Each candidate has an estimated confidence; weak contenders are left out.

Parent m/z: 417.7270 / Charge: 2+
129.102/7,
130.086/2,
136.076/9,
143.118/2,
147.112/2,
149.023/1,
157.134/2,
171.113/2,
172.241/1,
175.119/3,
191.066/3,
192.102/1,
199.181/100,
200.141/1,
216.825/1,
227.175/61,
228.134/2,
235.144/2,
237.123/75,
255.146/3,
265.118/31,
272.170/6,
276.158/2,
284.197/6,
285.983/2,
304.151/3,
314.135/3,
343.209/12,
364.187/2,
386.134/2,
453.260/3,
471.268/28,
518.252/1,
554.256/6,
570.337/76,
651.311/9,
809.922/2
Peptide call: TYVQAPR (very strong)
Modified residues: none | Theoretical neutral mass: 833.4396 Da | Matched intensity: 53% | Bond coverage: 5 of 6 | Species: Homo sapiens | Neutral mass: 833.439 Da | Residues whose order the peaks leave open: T1-Y2
Marked peaks: 175.119 is y1 +R | 272.170 is y2 +P | 343.209 is y3 +A | 471.268 is y4 +Q | 570.337 is y5 +V | 265.118 is b2 +TY | 364.187 is b3 +V | 255.146 is y2-17 | 453.260 is y4-18 | 237.123 is a2 | 200.141 is internal VQ-28 | 228.134 is internal VQ | 136.076 is imm Y

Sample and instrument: Sample origin: Homo sapiens. Dissociation method: HCD.